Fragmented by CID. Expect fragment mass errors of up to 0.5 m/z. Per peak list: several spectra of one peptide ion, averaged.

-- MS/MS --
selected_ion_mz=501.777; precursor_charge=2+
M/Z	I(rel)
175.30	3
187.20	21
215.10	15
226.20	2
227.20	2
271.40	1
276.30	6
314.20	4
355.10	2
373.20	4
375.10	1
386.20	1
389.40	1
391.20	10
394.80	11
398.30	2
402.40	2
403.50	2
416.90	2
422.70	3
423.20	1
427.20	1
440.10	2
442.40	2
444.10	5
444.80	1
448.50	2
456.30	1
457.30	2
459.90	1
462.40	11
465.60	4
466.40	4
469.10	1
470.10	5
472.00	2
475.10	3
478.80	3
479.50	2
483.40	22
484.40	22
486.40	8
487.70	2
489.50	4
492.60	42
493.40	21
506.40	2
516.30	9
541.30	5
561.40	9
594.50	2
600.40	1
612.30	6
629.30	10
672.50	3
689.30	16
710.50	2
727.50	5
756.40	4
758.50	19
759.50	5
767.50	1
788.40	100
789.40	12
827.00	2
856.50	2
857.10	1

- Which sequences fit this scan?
  TIVQVADEK
Reliability: secure, 99%

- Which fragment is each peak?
  788.40 y7
492.60 precursor-18^2
187.20 a2
689.30 y6
215.10 b2
789.40 y7 13C
462.40 y4
394.80 y7^2
391.20 y3
561.40 y5
276.30 y2
612.30 b6
541.30 b5
727.50 b7
314.20 b3
373.20 y3-18
856.50 b8
594.50 b6-18
710.50 b7-17